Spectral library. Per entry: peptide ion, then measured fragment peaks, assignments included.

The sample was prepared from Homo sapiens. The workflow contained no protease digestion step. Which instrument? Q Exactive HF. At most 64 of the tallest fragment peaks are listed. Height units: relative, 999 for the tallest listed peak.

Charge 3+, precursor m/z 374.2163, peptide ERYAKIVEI
83.690 / 39
83.701 / 47
84.045 / 80 imm. E-18
84.081 / 50 imm. K-17
86.097 / 999 imm. L/I
88.076 / 23
93.055 / 29
99.045 / 12
105.174 / 12
123.081 / 16
129.066 / 16
129.103 / 41
130.050 / 18
130.750 / 15
130.764 / 20
130.774 / 58
130.786 / 38
132.102 / 290 y1
136.076 / 21 imm. Y
139.076 / 12
181.108 / 82
183.111 / 34
185.165 / 42 int IV-28
195.103 / 14
195.113 / 69
197.129 / 59
201.124 / 20 int VE-28
203.103 / 99
209.473 / 16
213.160 / 13 int IV
213.185 / 14
229.119 / 19 int VE
243.134 / 28 y2-18
286.011 / 31
286.152 / 18 b2
289.003 / 20
339.144 / 18
356.071 / 24
358.068 / 291
372.215 / 13 b6-18^2+
376.078 / 25
416.221 / 12
416.755 / 16
481.276 / 18
519.270 / 15
520.253 / 86 b4
523.113 / 14
537.280 / 55
542.943 / 16
573.005 / 89
575.006 / 96
630.336 / 15 b5-18
632.352 / 12
648.348 / 115 b5
713.129 / 34
743.426 / 12 b6-18
759.381 / 102
761.433 / 23 b6
777.390 / 25
844.466 / 30
872.465 / 48
890.474 / 20
1100.885 / 14
1110.516 / 15
Estimated probability: 95%

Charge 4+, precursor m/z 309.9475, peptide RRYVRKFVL
86.097 / 428 imm. L/I
100.113 / 19
112.087 / 17 imm. R-17
120.081 / 76 imm. F
123.081 / 16
125.060 / 11
129.102 / 13
130.741 / 11
130.755 / 14
130.766 / 22
130.777 / 53
130.791 / 36
131.130 / 26
132.102 / 164 y1
157.109 / 18 b2^2+
161.096 / 11
166.087 / 10
179.107 / 61
187.112 / 22
209.302 / 23
229.123 / 19
244.214 / 13
247.133 / 14
250.118 / 11
275.092 / 24
281.852 / 19
288.030 / 17
292.125 / 36
293.102 / 30
293.139 / 30
329.175 / 14
330.204 / 39
340.216 / 18
354.557 / 14
360.232 / 40
375.233 / 16
375.568 / 23
376.910 / 15
391.918 / 11
421.759 / 21 b6-17^2+
422.277 / 10
481.293 / 11
495.798 / 12
498.711 / 11
523.129 / 13
526.633 / 12
549.249 / 41
569.309 / 11
709.303 / 12
859.538 / 61 b6
978.611 / 108 a7
1006.605 / 41 b7
1060.653 / 167
1077.679 / 999 a8
1105.675 / 106 b8
1190.761 / 196
1280.371 / 17
Estimated probability: 95%